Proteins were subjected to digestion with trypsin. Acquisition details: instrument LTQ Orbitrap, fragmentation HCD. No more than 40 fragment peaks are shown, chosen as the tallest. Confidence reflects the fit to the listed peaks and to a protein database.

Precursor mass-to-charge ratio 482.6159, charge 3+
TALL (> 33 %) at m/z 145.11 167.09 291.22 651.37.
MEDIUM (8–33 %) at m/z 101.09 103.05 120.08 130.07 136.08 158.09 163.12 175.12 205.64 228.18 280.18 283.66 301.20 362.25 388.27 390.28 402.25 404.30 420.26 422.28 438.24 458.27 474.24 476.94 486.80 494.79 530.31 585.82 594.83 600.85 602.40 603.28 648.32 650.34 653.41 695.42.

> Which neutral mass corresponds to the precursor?
First m/z − 1.00728, then × 3: 1444.826 Da.

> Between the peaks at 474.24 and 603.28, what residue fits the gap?
The residue matching the gap of 129.04 is glutamate (E), residue mass 129.04.

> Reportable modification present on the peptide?
Yes, it carries an iTRAQ 4-plex tag on the N-terminus and an iTRAQ 4-plex tag on K5.

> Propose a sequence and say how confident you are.
(itraq4)-LEALK(itraq4)ENGGAR - confident

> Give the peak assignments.
mz,ion
145.11,whole tag
158.09,y1-17
175.12,y1
422.28,b5^2+
458.27,b3
474.24,y5
476.94,prec-17^3+
486.80,b6^2+
494.79,y8^2+
530.31,y9^2+
585.82,y10-18^2+
594.83,y10^2+
600.85,b9^2+
603.28,y6

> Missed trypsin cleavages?
The sequence shows 1: after K5.

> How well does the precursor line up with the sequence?
Theoretical m/z 482.6153; mass error +1.2 ppm.